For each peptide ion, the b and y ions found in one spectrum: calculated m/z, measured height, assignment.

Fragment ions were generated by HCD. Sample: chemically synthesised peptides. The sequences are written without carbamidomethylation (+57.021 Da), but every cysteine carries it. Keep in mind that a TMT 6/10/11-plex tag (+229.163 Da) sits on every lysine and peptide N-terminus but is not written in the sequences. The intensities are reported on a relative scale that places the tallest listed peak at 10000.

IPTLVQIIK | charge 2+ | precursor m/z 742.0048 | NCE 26
MZ 343.254 | h 10000 | assignment b1
MZ 376.276 | h 1111 | assignment y1
MZ 570.881 | h 2222 | assignment y8^2
MZ 1140.755 | h 10000 | assignment y8

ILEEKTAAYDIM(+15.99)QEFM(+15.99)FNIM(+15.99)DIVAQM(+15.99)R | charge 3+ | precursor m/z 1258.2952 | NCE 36
MZ 175.119 | h 600 | assignment y1
MZ 322.154 | h 200 | assignment y2
MZ 343.254 | h 1200 | assignment b1
MZ 450.213 | h 400 | assignment y3
MZ 456.338 | h 600 | assignment b2
MZ 521.250 | h 1000 | assignment y4
MZ 536.344 | h 500 | assignment b5^2
MZ 585.381 | h 600 | assignment b3
MZ 586.868 | h 500 | assignment b6^2
MZ 620.318 | h 700 | assignment y5
MZ 622.387 | h 1500 | assignment b7^2
MZ 657.905 | h 1801 | assignment b8^2
MZ 714.424 | h 500 | assignment b4
MZ 733.403 | h 900 | assignment y6
MZ 739.437 | h 900 | assignment b9^2
MZ 796.950 | h 10000 | assignment b10^2
MZ 848.429 | h 600 | assignment y7
MZ 853.492 | h 3301 | assignment b11^2
MZ 927.010 | h 1300 | assignment b12^2
MZ 991.039 | h 900 | assignment b13^2
MZ 995.465 | h 500 | assignment y8
MZ 1055.561 | h 2000 | assignment b14^2
MZ 1071.681 | h 400 | assignment b5
MZ 1108.549 | h 200 | assignment y9
MZ 1129.095 | h 1000 | assignment b15^2
MZ 1202.613 | h 400 | assignment b16^2
MZ 1222.592 | h 400 | assignment y10
MZ 1243.766 | h 700 | assignment b7
MZ 1314.803 | h 800 | assignment b8
MZ 1333.168 | h 200 | assignment b18^2
MZ 1369.660 | h 300 | assignment y11
MZ 1389.710 | h 300 | assignment b19^2
MZ 1477.867 | h 400 | assignment b9
MZ 1592.894 | h 900 | assignment b10
MZ 1705.978 | h 500 | assignment b11

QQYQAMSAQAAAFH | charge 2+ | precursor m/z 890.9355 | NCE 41
MZ 156.077 | h 10000 | assignment y1
MZ 303.145 | h 1801 | assignment y2
MZ 358.180 | h 200 | assignment y7^2
MZ 358.229 | h 2400 | assignment b1
MZ 374.182 | h 500 | assignment y3
MZ 445.219 | h 200 | assignment y4
MZ 486.287 | h 3601 | assignment b2
MZ 516.257 | h 300 | assignment y5
MZ 649.351 | h 2300 | assignment b3
MZ 777.409 | h 3799 | assignment b4
MZ 848.446 | h 4099 | assignment b5
MZ 979.487 | h 1500 | assignment b6
MZ 1066.519 | h 1000 | assignment b7
MZ 1137.556 | h 500 | assignment b8
MZ 1265.615 | h 400 | assignment b9
MZ 1336.652 | h 200 | assignment b10